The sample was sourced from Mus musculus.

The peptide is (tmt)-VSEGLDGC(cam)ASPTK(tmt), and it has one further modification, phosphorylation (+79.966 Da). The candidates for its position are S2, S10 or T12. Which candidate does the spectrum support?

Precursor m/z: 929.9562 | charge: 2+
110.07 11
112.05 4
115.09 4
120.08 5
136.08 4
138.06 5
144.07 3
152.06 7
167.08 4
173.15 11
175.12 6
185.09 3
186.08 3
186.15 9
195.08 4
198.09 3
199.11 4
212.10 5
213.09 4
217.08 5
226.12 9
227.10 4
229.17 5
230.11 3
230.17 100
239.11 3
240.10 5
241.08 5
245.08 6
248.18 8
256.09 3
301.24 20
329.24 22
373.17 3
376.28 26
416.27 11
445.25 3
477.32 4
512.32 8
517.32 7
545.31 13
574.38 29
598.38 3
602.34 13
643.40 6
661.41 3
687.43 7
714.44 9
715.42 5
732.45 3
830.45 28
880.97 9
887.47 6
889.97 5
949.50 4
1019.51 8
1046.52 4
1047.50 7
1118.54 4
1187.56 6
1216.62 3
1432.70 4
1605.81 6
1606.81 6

The evidence from y2 at 477.32 and y3 at 574.38 fits S10 and not T12. S10 accounts for b3 at 545.31, b4 at 602.34 and b6 at 830.45, which S2 cannot do. It is on S10, making the peptide (tmt)-VSEGLDGC(cam)AS(ph)PTK(tmt).

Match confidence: confident
Fragment annotation: internal PT at 199.11; internal SE at 217.08; tag ion at 230.17; a1 at 301.24; b1 at 329.24; y1 at 376.28; b2 at 416.27; y2 at 477.32; a3 at 517.32; b3 at 545.31; y3 at 574.38; b4 at 602.34; y4-98 at 643.40; a5 at 687.43; y5-98 at 714.44; b5 at 715.42; b6 at 830.45; prec-98(2+) at 880.97; b7 at 887.47; a8 at 1019.51; y8-98 at 1046.52; b8 at 1047.50; b9 at 1118.54; b10-98 at 1187.56; y10-98 at 1216.62; y12-98 at 1432.70